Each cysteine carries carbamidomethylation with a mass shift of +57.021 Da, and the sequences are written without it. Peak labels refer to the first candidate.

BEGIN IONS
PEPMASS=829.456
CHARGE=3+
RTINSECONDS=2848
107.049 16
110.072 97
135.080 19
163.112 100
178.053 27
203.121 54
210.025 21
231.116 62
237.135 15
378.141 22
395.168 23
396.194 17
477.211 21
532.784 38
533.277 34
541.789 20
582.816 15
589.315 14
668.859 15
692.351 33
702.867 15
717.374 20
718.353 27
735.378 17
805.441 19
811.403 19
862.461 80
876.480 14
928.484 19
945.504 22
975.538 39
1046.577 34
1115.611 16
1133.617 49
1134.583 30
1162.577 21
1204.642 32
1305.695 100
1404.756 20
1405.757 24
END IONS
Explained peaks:
110.072  H immonium
237.135  int(HV)
378.141  b3-NH3
395.168  b3
477.211  b4-NH3
532.784  b9-H2O^2
533.277  b9-NH3^2
541.789  b9^2
582.816  b10-NH3^2
589.315  b5-H2O
668.859  b12-NH3^2
692.351  y6
717.374  b6-H2O
718.353  b6-NH3
735.378  b6
805.441  y7
862.461  y8
876.480  y17^2
928.484  b8-NH3
945.504  b8
975.538  y9
1046.577  y10
1115.611  y11-H2O
1133.617  y11
1204.642  y12
1305.695  y13
1404.756  y14
1405.757  y14 13C
Candidate: QEHVLQPLHVTASALGLSTETVR (confidence 90%)
Mods: none
Chemical formula: C108H180N32O35
Calculated monoisotopic mass: 2485.3289 Da
Backbone bonds with an ion: 12 of 22
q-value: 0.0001
Measured neutral mass: 2485.346 Da
Order not shown by the fragments: Q1-H3, V4-Q6, P7-L8, S18-R23

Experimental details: The peptides result from digestion with trypsin. Instrument used: Q Exactive. Fragmentation used: HCD.